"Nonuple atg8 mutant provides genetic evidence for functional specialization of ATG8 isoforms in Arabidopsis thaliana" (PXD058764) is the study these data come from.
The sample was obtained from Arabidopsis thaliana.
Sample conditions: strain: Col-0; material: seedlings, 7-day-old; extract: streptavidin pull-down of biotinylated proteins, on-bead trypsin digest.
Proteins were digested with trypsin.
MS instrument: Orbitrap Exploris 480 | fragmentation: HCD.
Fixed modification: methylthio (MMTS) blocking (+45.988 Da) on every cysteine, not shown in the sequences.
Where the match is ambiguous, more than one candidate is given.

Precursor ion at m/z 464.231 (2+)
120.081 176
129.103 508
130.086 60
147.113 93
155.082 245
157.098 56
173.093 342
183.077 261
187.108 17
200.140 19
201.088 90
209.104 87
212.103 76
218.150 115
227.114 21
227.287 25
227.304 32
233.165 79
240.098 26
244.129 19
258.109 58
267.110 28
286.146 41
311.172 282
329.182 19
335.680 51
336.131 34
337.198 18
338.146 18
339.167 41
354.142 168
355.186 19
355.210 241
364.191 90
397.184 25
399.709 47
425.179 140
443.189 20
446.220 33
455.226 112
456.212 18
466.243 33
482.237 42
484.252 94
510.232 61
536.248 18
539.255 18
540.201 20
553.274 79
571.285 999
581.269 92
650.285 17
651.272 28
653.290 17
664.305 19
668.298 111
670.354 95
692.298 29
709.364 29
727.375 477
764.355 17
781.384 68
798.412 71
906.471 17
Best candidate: EAGVSEHAK
Posterior probability: 0.99
Lower-ranked matches: none close
Mods: none
Monoisotopic mass: 926.4458 Da
Matched intensity: 76%
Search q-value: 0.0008
Termini: one end was not made by the enzyme
Ion assignments:
y1-H2O 129.103
y1-NH3 130.086
y1 147.113
int. GV 157.098
a2 173.093
b2-H2O 183.077
int. VS 187.108
y2-H2O 200.140
b2 201.088
int. HA 209.104
y2 218.150
b3-H2O 240.098
int. GVS 244.129
b3 258.109
int. EH 267.110
y5++ 286.146
y6++ 335.680
int. SEH-H2O 336.131
y3-H2O 337.198
int. EHA 338.146
b4-H2O 339.167
int. SEH 354.142
y7-H2O++ 355.186
y3 355.210
y7++ 364.191
y8++ 399.709
int. SEHA 425.179
parent-H2O++ 455.226
y4-H2O 466.243
y4 484.252
y5-H2O 553.274
y5 571.285
y6 670.354
b7-H2O 692.298
y7-H2O 709.364
y7 727.375
y8-NH3 781.384
y8 798.412